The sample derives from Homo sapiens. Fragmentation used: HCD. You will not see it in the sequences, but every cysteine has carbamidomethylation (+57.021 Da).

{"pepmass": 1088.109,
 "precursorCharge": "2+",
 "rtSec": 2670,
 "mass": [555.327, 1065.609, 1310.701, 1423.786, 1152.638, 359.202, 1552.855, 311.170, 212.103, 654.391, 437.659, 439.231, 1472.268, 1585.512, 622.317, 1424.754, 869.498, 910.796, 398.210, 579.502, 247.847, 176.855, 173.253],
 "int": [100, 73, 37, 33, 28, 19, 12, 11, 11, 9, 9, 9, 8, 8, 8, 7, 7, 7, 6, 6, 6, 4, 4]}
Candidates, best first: {"LISPNVQLSASPGSGIVPVSPR": 0.90}
PTMs: none; Chemical formula: C96H163N27O30; Calculated monoisotopic mass: 2174.2059 Da; Backbone bonds with an ion: 7 of 21; From protein: Transcription factor E2F8 (E2F8, A0AVK6); Organism: Homo sapiens; Observed mass: 2174.203 Da; Residues whose order the peaks leave open: L1-Q7, S9-A10, P12-I16, P18-V19, S20-R22
Labelled peaks:
555.33  y5
1065.61  y11
1310.70  y14
1423.79  y15
1152.64  y12
359.20  y3
311.17  int(PNV)
212.10  int(PN)
654.39  y6
439.23  int(PNVQ)